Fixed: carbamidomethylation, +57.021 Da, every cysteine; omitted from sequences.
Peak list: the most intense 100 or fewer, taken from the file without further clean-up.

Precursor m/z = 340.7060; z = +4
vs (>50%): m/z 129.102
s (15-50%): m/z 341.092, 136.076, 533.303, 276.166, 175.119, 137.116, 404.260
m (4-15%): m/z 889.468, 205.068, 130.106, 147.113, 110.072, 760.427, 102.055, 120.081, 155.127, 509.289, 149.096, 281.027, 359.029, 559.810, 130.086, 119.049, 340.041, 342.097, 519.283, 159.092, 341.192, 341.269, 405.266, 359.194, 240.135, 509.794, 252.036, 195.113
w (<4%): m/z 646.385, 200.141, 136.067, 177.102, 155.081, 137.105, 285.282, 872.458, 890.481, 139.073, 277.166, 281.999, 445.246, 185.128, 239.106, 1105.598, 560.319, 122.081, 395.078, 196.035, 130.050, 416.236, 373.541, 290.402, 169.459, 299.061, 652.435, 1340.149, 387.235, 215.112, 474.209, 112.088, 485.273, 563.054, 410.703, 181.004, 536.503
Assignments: 175.119 is y1 +R; 276.166 is y2 +T; 404.260 is y3 +K; 533.303 is y4 +E; 646.385 is y5 +L; 760.427 is y6 +N; 889.468 is y7 +E; 445.246 is y7++; 509.289 is y8++ +K; 559.810 is y9++ +T; 373.541 is y9+++; 416.236 is y10+++ +K; 387.235 is y3-NH3; 872.458 is y7-NH3; 485.273 is KENL internal; 102.055 is Imm-E; 112.088 is Imm-R-NH3; 405.266 is y3 isotope; 509.794 is y8++ isotope
Match: LKTKENLEKTR
Estimated confidence: firm, 99%
Mods: none | Explained intensity: 29% | Bond coverage: 10 of 10 | Source protein: Caveolae-associated protein 1 (CAVIN1, Q6NZI2) | Residues: 257-267 | Order taken from the database: none

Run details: The sample was obtained from Homo sapiens. Digest: trypsin. Dissociation method: HCD.